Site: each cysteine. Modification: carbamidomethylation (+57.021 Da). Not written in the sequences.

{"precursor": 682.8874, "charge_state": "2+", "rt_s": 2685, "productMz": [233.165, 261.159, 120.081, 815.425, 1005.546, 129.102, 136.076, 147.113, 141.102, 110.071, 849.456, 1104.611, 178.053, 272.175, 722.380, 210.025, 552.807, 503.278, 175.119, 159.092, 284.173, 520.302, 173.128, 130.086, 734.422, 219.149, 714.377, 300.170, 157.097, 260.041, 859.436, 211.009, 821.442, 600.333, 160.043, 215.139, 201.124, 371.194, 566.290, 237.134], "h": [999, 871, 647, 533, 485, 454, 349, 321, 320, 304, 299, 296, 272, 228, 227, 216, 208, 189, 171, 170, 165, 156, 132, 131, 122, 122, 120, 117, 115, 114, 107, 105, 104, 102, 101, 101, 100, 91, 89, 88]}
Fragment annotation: 110.071 = Imm-H | 120.081 = Imm-F | 129.102 = y1-H2O | 130.086 = y1-NH3 | 147.113 = y1 | 157.097 = int VG | 215.139 = int TI | 233.165 = a2 | 237.134 = int HV | 261.159 = b2 | 284.173 = y2 | 371.194 = int VGVD | 503.278 = y9++ | 520.302 = y4 | 552.807 = y10++ | 714.377 = b7-H2O | 734.422 = y6 | 849.456 = y7 | 1005.546 = y9 | 1104.611 = y10
Leading candidate: LFVGVDTIHVHK, very high
Formula: C64H101N17O16
Bond coverage: 7 of 11
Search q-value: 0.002
Residues whose order the peaks leave open: L1-F2, G4-V5, T7-I8, H9-V10

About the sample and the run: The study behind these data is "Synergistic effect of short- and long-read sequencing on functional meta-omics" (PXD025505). The study compares short-read, long-read and hybrid metagenomic assemblies for gene and protein prediction. For one human fecal sample from a healthy volunteer, metatranscriptomic and metaproteomic data were used to check the metagenome-based protein predictions. The single metaproteomic run is searched against the predicted protein databases. The sample: organism: human gut metagenome; material: feces; clinical group: healthy; extract: protein fraction from sequential DNA/RNA/protein extraction, in-gel tryptic digest. The peptides result from digestion with trypsin. Run on Q Exactive HF.